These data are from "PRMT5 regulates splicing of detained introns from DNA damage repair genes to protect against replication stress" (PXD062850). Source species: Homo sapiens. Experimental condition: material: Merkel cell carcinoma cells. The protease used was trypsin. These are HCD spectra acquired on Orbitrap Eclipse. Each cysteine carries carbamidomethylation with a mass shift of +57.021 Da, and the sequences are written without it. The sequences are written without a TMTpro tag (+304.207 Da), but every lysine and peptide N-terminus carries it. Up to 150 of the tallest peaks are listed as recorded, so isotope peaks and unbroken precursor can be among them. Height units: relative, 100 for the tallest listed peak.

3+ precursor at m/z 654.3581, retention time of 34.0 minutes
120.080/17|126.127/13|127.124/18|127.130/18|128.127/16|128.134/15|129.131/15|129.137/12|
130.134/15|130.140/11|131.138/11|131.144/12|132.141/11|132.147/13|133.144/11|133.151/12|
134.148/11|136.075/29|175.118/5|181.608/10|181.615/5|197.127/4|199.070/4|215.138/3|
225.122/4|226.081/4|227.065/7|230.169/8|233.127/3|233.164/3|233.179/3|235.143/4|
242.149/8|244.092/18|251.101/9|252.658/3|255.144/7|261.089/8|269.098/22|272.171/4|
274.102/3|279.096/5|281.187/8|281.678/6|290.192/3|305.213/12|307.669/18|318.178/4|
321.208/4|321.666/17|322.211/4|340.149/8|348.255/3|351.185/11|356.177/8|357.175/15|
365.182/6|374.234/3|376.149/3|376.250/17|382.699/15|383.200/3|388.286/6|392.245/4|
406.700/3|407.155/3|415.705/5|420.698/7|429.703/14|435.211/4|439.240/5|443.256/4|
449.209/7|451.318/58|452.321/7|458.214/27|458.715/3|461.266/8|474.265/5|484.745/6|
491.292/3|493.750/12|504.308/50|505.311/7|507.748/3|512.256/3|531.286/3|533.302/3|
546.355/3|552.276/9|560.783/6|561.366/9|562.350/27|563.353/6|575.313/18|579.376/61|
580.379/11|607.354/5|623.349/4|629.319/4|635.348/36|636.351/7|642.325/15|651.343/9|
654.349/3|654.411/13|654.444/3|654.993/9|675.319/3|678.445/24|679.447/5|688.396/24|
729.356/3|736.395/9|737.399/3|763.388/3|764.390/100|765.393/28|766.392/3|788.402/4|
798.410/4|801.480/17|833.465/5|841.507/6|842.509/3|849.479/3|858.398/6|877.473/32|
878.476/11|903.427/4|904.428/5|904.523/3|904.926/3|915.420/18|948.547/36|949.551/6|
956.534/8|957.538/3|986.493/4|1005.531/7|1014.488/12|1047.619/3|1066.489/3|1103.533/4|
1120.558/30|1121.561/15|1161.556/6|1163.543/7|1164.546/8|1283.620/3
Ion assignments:
ion	m/z
tag reporter	126.127
tag reporter	127.124
tag reporter	127.130
tag reporter	128.127
tag reporter	128.134
tag reporter	129.131
tag reporter	129.137
tag reporter	130.134
tag reporter	130.140
tag reporter	131.138
tag reporter	131.144
tag reporter	132.141
tag reporter	132.147
tag reporter	133.144
tag reporter	133.151
tag reporter	134.148
Imm-Y	136.075
int(LQ)	242.149
int(QD)	244.092
int(DY-28)	251.101
int(ME)	261.089
int(DY)	279.096
y2-17^2+	281.678
y2^2+	290.192
cleaved tag	305.213
a1	348.255
int(LQD)	357.175
b1	376.250
int(QDY)	407.155
y1	451.318
y1 13C	452.321
b2	504.308
b2 13C	505.311
y2-18	561.366
y2-17	562.350
y2-17 13C	563.353
y2	579.376
y2 13C	580.379
a3	607.354
b3	635.348
b3 13C	636.351
y3	678.445
y3 13C	679.447
a4	736.395
a4 13C	737.399
b4	764.390
b4 13C	765.393
b4 13C2	766.392
y4	841.507
y4 13C	842.509
a5	849.479
b5	877.473
b5 13C	878.476
y5	956.534
y5 13C	957.538
b6	1005.531
b7-17	1103.533
b7	1120.558
b7 13C	1121.561
b8	1283.620
Putative IDs: {"AQMELQDYVQK": "very high"}
PTMs: only the fixed ones
Molecular formula: C74[13C]14H143N17[15N]4O26S
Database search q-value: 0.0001
Species: Homo sapiens
Neutral mass: 1960.052 Da